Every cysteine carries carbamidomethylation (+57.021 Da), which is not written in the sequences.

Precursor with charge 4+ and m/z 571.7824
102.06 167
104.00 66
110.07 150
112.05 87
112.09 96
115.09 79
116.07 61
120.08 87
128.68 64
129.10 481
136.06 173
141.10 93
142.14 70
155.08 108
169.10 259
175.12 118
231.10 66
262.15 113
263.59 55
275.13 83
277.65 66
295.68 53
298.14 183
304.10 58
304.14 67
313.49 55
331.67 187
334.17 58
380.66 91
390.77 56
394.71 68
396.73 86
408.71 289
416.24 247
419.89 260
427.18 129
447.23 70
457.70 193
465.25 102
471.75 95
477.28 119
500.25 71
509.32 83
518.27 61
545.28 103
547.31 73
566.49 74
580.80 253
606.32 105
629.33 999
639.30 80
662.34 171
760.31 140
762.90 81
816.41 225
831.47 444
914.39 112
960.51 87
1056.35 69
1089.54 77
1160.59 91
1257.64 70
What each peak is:
* 102.06 = imm E
* 110.07 = imm H
* 112.09 = imm R-NH3
* 141.10 = int. PA-CO
* 155.08 = int. PG
* 169.10 = int. PA
* 175.12 = y1
* 262.15 = y2
* 298.14 = int. PAE
* 331.67 = b6-H3PO4(2+)
* 380.66 = b6(2+)
* 408.71 = b8-H3PO4(2+)
* 416.24 = y7(2+)
* 419.89 = y11(3+)
* 427.18 = int. PAEE
* 457.70 = b8(2+)
* 465.25 = b9-H3PO4(2+)
* 471.75 = y8-H2O(2+)
* 477.28 = y4
* 545.28 = y9(2+)
* 547.31 = b5-H3PO4
* 580.80 = y10(2+)
* 606.32 = y5
* 629.33 = y11(2+)
* 662.34 = b6-H3PO4
* 760.31 = b6
* 762.90 = y14(2+)
* 816.41 = b8-H3PO4
* 831.47 = y7
* 914.39 = b8
* 960.51 = y8
* 1089.54 = y9
* 1160.59 = y10
* 1257.64 = y11
Candidate: IHRAS[+79.9663]DPGLPAEEPKEKSSR
How sure: 0.99
PTMs: phosphorylation on S5
Molecular formula: C93H155N30O35P
Monoisotopic mass: 2283.1009 Da
Mass error: -0.2 ppm
Bonds covered: 11 of 19
Source protein: Multifunctional protein CAD (CAD, P27708)
Measured neutral mass: 2283.100 Da

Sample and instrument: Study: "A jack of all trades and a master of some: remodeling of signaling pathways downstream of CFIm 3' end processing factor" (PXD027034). Source species: Homo sapiens. The sample: material: cultured cells (cell line). Source instrument: Q Exactive HF.